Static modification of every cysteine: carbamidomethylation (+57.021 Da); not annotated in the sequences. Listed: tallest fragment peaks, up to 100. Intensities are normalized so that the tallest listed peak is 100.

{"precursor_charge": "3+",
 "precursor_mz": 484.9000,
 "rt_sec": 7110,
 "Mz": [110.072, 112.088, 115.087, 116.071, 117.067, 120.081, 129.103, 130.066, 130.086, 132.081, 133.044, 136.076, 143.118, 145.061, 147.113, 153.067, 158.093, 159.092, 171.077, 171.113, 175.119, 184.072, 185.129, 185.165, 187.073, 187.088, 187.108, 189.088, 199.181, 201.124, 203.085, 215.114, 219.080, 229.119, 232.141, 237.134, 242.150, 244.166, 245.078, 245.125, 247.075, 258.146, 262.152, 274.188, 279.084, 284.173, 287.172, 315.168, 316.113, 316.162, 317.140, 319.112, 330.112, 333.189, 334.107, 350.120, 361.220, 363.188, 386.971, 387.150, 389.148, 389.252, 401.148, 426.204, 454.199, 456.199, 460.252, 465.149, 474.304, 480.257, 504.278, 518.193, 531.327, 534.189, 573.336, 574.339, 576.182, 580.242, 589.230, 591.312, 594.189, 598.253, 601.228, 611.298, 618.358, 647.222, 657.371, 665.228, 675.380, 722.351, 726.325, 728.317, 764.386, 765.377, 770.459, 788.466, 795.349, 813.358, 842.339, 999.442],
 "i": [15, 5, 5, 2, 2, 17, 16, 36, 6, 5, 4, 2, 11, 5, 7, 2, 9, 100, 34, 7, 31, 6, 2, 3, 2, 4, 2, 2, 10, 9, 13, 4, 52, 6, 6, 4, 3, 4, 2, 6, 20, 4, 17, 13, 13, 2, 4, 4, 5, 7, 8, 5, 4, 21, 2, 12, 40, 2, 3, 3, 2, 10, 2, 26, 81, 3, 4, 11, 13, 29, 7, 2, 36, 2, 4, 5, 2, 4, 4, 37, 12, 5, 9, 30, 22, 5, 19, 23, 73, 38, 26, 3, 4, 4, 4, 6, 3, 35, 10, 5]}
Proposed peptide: M(+15.99)MADEALGSGLVSR
Est. probability: 0.60
Runners-up: MM(+15.99)ADEALGSGLVSR (0.40)
Localization is not certain.
Protein: Delta(3,5)-Delta(2,4)-dienoyl-CoA isomerase, mitochondrial (ECH1, Q13011) | Location: 232-245 | Measured neutral mass: 1451.678 Da
What each peak is (first sequence):
mz,ion
175.119,y1
262.152,y2
361.220,y3
474.304,y4
531.327,y5
618.358,y6
675.380,y7
788.466,y8
279.084,b2
350.120,b3
465.149,b4
594.189,b5
665.228,b6
158.093,y1-NH3
245.125,y2-NH3
657.371,y7-H2O
770.459,y8-H2O
401.148,b4-CH4SO
576.182,b5-H2O
601.228,b6-CH4SO
647.222,b6-H2O
242.150,internal ALG
258.146,internal LGS
315.168,internal LGSG
316.113,internal ADE
387.150,internal ADEA
112.088,Imm-R-NH3
Probable co-eluting peptide: RCHWSDMFTGR (3+, m/z 484.88): y2 232.141, b2 317.140, y3 333.189, b3 454.199, y4 480.257, y5 611.298, y6 726.325, y7 813.358, b6 842.339, y8 999.442

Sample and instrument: Taxonomy: Homo sapiens. The protease here was trypsin. MS/MS fragmentation: HCD.